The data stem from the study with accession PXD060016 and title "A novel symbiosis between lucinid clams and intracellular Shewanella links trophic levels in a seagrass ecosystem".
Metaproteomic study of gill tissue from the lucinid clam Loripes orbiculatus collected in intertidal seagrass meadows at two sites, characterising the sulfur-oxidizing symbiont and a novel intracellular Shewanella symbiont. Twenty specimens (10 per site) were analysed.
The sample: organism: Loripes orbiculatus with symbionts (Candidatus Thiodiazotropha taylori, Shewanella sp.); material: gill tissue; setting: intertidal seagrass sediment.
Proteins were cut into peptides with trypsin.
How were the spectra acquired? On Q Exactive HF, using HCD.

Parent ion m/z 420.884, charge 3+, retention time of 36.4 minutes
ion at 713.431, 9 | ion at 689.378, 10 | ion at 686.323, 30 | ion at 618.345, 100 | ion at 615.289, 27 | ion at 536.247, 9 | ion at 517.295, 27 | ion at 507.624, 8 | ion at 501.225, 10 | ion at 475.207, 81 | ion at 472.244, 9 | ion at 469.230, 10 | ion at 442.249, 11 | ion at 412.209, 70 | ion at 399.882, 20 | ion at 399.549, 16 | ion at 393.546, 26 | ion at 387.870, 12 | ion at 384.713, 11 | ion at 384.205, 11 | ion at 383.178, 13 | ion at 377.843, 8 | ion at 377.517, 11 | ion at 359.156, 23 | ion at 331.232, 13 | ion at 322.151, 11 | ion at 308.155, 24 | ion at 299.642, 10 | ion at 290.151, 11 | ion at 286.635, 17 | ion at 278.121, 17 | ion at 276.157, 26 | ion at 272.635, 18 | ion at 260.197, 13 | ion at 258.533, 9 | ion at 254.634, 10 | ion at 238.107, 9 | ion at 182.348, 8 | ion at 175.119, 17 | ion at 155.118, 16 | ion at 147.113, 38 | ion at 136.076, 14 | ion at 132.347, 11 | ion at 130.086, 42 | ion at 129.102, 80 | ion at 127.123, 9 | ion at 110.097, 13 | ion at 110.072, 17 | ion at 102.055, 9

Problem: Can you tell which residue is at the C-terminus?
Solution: Lysine, symbol K.

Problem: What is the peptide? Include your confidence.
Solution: M[Oxidation]GRNPATGEAIK - 0.99

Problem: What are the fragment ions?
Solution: 102.055 imm(E), 129.102 y1-H2O, 130.086 y1-NH3, 147.113 y1, 238.107 b4^2, 260.197 y2, 278.121 b5-NH3^2, 286.635 b5^2, 322.151 b6^2, 331.232 y3, 359.156 int. ATGE, 384.713 y8-H2O^2, 399.549 precursor-CH4SO^3, 399.882 precursor-CH4SO^3+i, 475.207 b4, 501.225 b10^2, 517.295 y5, 618.345 y6, 689.378 y7